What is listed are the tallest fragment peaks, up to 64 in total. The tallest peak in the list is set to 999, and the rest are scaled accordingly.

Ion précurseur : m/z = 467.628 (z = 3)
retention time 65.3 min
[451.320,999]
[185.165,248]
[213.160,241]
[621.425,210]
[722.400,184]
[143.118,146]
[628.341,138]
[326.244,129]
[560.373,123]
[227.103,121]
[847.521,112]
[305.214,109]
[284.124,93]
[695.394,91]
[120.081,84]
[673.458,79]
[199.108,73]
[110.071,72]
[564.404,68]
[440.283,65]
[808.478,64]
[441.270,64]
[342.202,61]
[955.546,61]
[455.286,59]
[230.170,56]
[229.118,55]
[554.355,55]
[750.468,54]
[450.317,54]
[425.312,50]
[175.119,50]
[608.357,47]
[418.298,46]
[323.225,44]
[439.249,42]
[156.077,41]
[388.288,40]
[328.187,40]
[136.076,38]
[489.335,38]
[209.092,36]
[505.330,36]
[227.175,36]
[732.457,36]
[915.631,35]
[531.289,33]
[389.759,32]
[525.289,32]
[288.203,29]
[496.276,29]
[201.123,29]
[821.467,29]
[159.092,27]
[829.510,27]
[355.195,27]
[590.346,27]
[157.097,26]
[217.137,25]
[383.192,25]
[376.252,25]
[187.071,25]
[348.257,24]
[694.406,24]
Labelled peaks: y1 at 451.320, y2 at 564.404, y3 at 621.425, y4 at 750.468, y5 at 847.521, b2 at 213.160, b3 at 326.244, b4 at 425.312, b5 at 554.355, y4-H2O at 732.457, y5-H2O at 829.510, a2 at 185.165, int(EG) at 187.071, int(EP-CO) at 199.108, int(VE-CO) at 201.123, int(EP-H2O) at 209.092, int(EP) at 227.103, int(LI) at 227.175, int(VE) at 229.118, int(PEG) at 284.124, int(IVE) at 342.202, int(LIVE) at 455.286, cleaved tag at 305.214
Top candidate: VLIVEPEGIK(+304.21) (prob. 0.99)
Molecular formula: C59[13C]7H114N12[15N]2O18
Theoretical neutral mass: 1399.8611 Da
Matched intensity: 57%
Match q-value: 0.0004
Neutral mass: 1399.862 Da
Order taken from the database: V1-L2

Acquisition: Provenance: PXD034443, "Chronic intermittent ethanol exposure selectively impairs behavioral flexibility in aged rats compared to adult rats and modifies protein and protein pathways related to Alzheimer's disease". Sample: Rattus norvegicus. Experimental condition: material: hippocampus; time: young adult (8 weeks old at start); tmt mix: ethanol gavage and water gavage rats; fraction: 21. The digest was prepared with trypsin. The instrument in this experiment was Q Exactive HF.